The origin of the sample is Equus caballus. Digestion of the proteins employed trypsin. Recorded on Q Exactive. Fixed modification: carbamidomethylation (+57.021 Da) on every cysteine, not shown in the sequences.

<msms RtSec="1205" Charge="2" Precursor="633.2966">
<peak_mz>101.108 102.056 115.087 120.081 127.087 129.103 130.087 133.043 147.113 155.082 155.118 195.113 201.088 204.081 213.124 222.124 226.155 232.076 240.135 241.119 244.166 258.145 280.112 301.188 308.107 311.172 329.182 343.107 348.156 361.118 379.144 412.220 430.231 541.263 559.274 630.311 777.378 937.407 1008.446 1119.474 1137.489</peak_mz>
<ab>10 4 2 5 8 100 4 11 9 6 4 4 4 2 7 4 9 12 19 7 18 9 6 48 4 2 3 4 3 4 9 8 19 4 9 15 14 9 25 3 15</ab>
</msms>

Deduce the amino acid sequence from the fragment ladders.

Precursor at m/z 633.2966 and 2+, hence neutral mass 1264.579 Da.

y ions read from the C-terminal end; the starting point is water plus a proton (19.018):
y1 147.113: +128.095 = K
y2 244.166: +97.053 = P
y3 301.188: +57.022 = G
y4 430.231: +129.043 = E
y5 559.274: +129.043 = E
y6 630.311: +71.037 = A
y7 777.378: +147.067 = F
y8 937.407: +160.029 = C(+57.02)
y9 1008.446: +71.039 = A
y10 1137.489: +129.043 = E
From the end of the y ladder to the whole peptide (MH+): 128.10 = K

b ions read from the N-terminal end; the starting point is a proton (1.007):
b2 258.145: +257.138 = a gap consistent with E + K, or R + T
b3 329.182: +71.037 = A
b ion 1119.474: +790.292 = a gap, not read here
Subtract the last b ion from the whole peptide (MH+, less water): 128.10 = K

The peptide matched here is KEACFAEEGPK; its mass is calculated as 1264.576 Da.

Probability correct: 99%
Interpreted peaks: 101.108: a1 | 102.056: immonium E | 120.081: immonium F | 127.087: int(GP-CO) | 129.103: y1-H2O | 130.087: y1-NH3 | 133.043: immonium C(cam) | 147.113: y1 | 155.082: int(GP) | 201.088: int(EA) | 204.081: int(AC-CO) | 226.155: y2-H2O | 232.076: int(AC) | 240.135: b2-H2O | 241.119: b2-NH3 | 244.166: y2 | 258.145: b2 | 280.112: int(CF-CO) | 301.188: y3 | 308.107: int(CF) | 311.172: b3-H2O | 329.182: b3 | 343.107: int(EAC-H2O) | 348.156: int(FAE) | 361.118: int(EAC) | 379.144: int(ACF) | 412.220: y4-H2O | 430.231: y4 | 541.263: y5-H2O | 559.274: y5 | 630.311: y6 | 777.378: y7 | 937.407: y8 | 1008.446: y9 | 1119.474: b10 | 1137.489: y10